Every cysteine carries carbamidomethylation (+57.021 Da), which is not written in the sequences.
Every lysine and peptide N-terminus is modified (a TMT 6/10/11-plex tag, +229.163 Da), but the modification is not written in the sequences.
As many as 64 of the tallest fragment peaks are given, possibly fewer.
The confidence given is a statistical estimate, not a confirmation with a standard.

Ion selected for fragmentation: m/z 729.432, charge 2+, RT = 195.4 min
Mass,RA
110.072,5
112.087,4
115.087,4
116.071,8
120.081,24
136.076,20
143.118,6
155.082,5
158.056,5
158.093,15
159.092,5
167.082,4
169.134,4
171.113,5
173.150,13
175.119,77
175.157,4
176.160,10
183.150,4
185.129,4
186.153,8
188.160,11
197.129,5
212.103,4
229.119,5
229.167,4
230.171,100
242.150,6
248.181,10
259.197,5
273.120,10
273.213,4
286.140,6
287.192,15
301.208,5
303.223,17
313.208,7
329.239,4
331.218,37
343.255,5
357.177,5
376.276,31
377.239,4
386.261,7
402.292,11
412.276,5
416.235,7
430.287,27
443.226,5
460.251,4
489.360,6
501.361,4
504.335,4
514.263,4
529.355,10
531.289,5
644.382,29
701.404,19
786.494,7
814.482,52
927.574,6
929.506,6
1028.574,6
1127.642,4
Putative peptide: TVVDGLIAGLDR, probability 99%
Elemental formula: C61[13C]4H113N16[15N]O20
Calculated mass: 1456.8452 Da
Bonds covered: 9 of 11
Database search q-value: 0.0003
From protein: Succinate--CoA ligase [ADP-forming] subunit beta, mitochondrial (EMIHUDRAFT_436533, R1C2C0)
Residues: 215-226
Protein's organism: Emiliania huxleyi
Precursor neutral mass: 1456.849 Da
Assigned peaks:
112.09 → imm(R-NH3)
143.12 → int. GL-CO
158.09 → y1-NH3
171.11 → int. GL
175.12 → y1
185.13 → int. IA
229.12 → int. LD
230.17 → intact tag
242.15 → int. IAG
273.12 → y2-NH3
286.14 → int. DGL
303.22 → a1
331.22 → b1
357.18 → int. AGLD
402.29 → a2
412.28 → b2-H2O
430.29 → b2
443.23 → y4-NH3
460.25 → y4
501.36 → a3
514.26 → y5-NH3
529.36 → b3
531.29 → y5
644.38 → b4
701.40 → b5
786.49 → a6
814.48 → b6
927.57 → b7
929.51 → y9
1028.57 → y10
1127.64 → y11

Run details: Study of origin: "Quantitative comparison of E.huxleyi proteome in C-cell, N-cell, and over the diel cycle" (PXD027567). Species: Emiliania huxleyi. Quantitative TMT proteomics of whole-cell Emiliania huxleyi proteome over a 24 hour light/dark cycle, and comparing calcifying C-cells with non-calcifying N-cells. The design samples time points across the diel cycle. The protease here was trypsin. Instrument used: Q Exactive HF. Fragmentation used: HCD.